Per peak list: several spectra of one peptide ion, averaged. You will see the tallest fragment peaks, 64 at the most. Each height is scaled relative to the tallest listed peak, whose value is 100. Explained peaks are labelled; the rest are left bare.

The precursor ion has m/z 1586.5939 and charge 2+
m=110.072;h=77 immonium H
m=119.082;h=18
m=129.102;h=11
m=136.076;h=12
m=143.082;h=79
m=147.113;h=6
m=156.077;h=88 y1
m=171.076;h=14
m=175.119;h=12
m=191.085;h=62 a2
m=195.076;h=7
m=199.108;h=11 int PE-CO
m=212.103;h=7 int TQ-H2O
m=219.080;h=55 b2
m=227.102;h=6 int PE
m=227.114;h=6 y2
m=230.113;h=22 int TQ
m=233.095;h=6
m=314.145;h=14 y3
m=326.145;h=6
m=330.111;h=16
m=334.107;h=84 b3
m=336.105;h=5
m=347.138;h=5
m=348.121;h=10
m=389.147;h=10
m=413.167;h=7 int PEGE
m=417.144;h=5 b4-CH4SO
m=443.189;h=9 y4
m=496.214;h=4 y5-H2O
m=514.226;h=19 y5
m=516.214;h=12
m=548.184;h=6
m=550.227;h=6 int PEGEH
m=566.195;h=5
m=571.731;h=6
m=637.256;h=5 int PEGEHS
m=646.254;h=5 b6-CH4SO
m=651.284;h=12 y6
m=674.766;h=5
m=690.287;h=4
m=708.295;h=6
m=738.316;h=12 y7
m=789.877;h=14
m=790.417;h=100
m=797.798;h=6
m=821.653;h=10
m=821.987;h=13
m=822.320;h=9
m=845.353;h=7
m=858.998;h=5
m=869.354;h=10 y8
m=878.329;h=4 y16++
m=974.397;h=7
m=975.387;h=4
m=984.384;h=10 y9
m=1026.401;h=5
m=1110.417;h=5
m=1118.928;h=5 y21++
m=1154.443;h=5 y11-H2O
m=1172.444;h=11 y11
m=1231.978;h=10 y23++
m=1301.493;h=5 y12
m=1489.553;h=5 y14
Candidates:
  SMDM[Oxidation]TQPEGEHSAHEGMEGMDMSHAESAH (confidence 0.55)
  SMDMTQPEGEH[Oxidation]SAHEGMEGMDMSHAESAH (confidence 0.25)
  SMDMTQPEGEHSAHEGM[Oxidation]EGMDMSHAESAH (confidence 0.10)
  SMDMTQP[Oxidation]EGEHSAHEGMEGMDMSHAESAH (confidence 0.05)
From protein: Cytochrome bo(3) ubiquinol oxidase subunit 2 (cyoA, P0ABJ1)
Protein positions: 287-315
Organism: Escherichia coli

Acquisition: The sample is from Escherichia coli. MS/MS fragmentation: HCD.